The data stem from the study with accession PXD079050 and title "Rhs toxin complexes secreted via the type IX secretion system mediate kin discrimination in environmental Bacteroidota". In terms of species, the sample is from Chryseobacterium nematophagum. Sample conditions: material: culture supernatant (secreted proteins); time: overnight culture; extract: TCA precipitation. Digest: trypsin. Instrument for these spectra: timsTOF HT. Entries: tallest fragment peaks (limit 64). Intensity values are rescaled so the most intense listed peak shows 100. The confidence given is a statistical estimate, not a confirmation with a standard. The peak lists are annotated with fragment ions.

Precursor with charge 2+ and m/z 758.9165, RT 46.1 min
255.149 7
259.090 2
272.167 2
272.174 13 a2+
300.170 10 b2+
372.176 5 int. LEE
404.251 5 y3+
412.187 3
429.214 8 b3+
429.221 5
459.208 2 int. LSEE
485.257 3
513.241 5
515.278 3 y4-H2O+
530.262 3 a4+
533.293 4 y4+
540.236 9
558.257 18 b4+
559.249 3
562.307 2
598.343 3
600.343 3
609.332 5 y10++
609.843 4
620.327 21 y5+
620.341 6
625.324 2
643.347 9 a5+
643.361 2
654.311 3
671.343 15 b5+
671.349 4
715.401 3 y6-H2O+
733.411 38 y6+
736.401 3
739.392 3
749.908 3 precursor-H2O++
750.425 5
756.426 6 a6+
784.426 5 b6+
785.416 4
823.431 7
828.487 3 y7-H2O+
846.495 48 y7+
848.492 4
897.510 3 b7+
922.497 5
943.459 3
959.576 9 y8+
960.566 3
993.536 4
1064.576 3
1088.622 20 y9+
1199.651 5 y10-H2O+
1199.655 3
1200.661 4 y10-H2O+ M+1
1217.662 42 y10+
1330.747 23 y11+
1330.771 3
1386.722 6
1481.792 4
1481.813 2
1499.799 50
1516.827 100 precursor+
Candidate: WLEEIILSEEKK - confident
Chemical formula: C70H113N15O22 | Explained intensity: 71% | Bonds covered: 9 of 11 | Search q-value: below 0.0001 | From protein: Endoribonuclease YbeY (ybeY, A0A3M7LFG7) | Observed mass: 1515.818 Da | Order not fixed by the main ion series: E10-K12